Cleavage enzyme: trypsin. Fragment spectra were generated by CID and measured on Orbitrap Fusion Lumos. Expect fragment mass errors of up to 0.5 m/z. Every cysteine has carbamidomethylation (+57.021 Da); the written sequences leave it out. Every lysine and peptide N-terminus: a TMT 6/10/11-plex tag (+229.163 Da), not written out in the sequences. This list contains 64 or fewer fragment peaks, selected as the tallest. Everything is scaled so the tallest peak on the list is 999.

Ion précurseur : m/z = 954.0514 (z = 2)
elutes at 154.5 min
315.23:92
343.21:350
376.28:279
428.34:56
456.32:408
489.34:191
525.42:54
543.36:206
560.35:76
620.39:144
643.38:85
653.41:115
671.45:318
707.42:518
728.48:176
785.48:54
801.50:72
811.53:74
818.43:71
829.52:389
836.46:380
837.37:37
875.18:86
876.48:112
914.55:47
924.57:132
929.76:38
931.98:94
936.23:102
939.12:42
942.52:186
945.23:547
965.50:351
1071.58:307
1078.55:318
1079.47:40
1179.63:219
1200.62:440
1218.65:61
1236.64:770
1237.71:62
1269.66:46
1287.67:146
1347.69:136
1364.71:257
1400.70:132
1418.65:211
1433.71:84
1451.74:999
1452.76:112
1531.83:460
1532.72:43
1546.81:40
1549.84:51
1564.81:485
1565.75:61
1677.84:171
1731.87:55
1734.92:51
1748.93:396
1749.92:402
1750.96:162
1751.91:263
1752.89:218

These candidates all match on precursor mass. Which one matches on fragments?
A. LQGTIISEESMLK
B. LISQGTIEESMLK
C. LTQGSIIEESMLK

(B)
In terms of matched b and y ions, the counts are 14 for A, 24 for B and 16 for C.

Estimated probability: 0.99
Identified fragments:
* 1451.74 = y11
* 1236.64 = y9
* 945.23 = p-H2O++
* 707.42 = y4
* 1564.81 = y12
* 1531.83 = b12
* 1200.62 = b9
* 456.32 = b2
* 829.52 = b6
* 836.46 = y5
* 965.50 = y6
* 343.21 = b1
* 1078.55 = y7
* 671.45 = b4
* 1071.58 = b8
* 376.28 = y1
* 1364.71 = y10
* 1179.63 = y8
* 1418.65 = b11
* 543.36 = b3
* 489.34 = y2
* 942.52 = b7
* 728.48 = b5
* 1287.67 = b10
* 620.39 = y3
* 1347.69 = y10-NH3
* 1400.70 = b11-H2O
* 924.57 = b7-H2O
* 653.41 = b4-H2O
* 1452.76 = y11 isotope
* 315.23 = a1
* 643.38 = a4
* 1433.71 = y11-H2O
* 811.53 = b6-H2O
* 801.50 = a6
* 818.43 = y5-H2O
* 1237.71 = y9 isotope
* 1565.75 = y12 isotope
* 1218.65 = y9-H2O
* 428.34 = a2
* 525.42 = b3-H2O
* 914.55 = a7
* 1269.66 = b10-H2O
* 1532.72 = b12 isotope
* 1546.81 = y12-H2O
* 1079.47 = y7 isotope
* 837.37 = y5 isotope